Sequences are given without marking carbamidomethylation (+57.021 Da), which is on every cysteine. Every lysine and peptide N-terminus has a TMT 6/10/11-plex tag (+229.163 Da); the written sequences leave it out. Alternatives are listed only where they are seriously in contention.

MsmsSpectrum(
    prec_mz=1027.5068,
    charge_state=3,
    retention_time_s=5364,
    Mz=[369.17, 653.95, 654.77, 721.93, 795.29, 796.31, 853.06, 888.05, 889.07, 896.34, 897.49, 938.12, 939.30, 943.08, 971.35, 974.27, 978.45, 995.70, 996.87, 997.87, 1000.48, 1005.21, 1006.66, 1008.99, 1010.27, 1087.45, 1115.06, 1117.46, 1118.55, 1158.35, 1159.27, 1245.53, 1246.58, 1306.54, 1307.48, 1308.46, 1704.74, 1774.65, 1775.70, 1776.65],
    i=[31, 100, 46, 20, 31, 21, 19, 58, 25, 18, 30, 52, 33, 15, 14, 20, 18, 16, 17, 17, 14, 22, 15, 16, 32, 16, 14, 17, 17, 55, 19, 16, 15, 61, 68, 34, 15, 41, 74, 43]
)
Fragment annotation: 369.17 (y(3)); 795.29 (y(7)); 1306.54 (y(12)); 653.95 (y(12)++); 1117.46 (b(7)); 1245.53 (b(8)); 1774.65 (b(13)); 888.05 (b(13)++); 1246.58 (b(8) 13C)
Assignment: TLENWMLQTLDEAPPTSEPEAEPPR
Chance of being right: 60%
Precursor neutral mass: 3079.499 Da

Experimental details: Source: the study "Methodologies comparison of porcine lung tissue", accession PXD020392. The sample derives from Sus scrofa domesticus. Peptides were generated by digestion with trypsin. Recorded with CID fragmentation (instrument: Orbitrap Fusion Lumos). Expect fragment mass errors of up to 0.5 m/z.